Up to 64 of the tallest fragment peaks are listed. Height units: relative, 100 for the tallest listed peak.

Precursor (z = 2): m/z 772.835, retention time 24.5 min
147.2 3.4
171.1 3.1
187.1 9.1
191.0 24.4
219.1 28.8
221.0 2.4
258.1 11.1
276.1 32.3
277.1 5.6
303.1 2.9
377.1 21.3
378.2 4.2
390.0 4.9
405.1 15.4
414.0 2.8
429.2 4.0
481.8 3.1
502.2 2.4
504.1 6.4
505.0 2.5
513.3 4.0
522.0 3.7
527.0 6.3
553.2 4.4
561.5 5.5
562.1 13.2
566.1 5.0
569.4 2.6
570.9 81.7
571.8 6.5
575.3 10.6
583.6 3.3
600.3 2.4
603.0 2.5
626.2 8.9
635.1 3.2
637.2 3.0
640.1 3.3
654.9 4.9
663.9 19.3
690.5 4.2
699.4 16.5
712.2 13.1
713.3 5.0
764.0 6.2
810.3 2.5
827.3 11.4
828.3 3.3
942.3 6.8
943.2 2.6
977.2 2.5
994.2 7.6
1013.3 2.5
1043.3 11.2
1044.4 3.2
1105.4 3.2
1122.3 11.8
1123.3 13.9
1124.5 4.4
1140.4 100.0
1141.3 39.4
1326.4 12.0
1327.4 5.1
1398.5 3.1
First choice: FAGEPTDDHANNEK, very strong, 99%
Modified residues: none | Chemical formula: C64H93N19O26 | Taxon: Filifactor alocis | Neutral mass: 1543.655 Da
Interpreted peaks: y10 1140.4, y10 2+ 570.9, y10 13C 1141.3, y2 or b3 276.1, b2 219.1, a2 191.0, a4 377.1, y12 2+ 663.9, y13 2+ 699.4, b4 405.1, y10-NH3 1123.3, y10-H2O 2+ or y10-NH3 2+ 562.1, y6 712.2, y12 1326.4, y7 827.3, y9 1043.3, b3-H2O or y2-H2O 258.1, y5 575.3, y11-H2O 2+ or b12-H2O 2+ 626.2, y4 504.1, y12 13C 1327.4, y6 13C 713.3, y10-NH3 13C 1124.5, y1 147.2, y7 13C 828.3, y9 13C 1044.4, b13 1398.5, a10 1013.3, y4 13C 505.0, y7-NH3 810.3, b5 502.2

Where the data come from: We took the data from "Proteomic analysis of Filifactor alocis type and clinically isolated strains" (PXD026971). The sample under study is from Filifactor alocis. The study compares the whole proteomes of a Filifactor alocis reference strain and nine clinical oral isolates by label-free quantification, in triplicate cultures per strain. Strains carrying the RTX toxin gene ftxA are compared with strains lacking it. Plate-grown cells (FAA, anaerobic, 3 days) suspended in PBS, digested with PreOmics iST kit; nano-LC C18 (EASY-Spray) 110 min gradient, Orbitrap Fusion DDA, HCD ion trap MS/MS; pooled reference sample for Progenesis label-free quantification. Experimental condition: material: cells; medium: fastidious anaerobe agar; time: 3 days; extract: tryptic digest (PreOmics iST). The protease used was trypsin. Peptides were fragmented with HCD and the spectra were recorded on Orbitrap Fusion. Fragment tolerance: 0.5 m/z.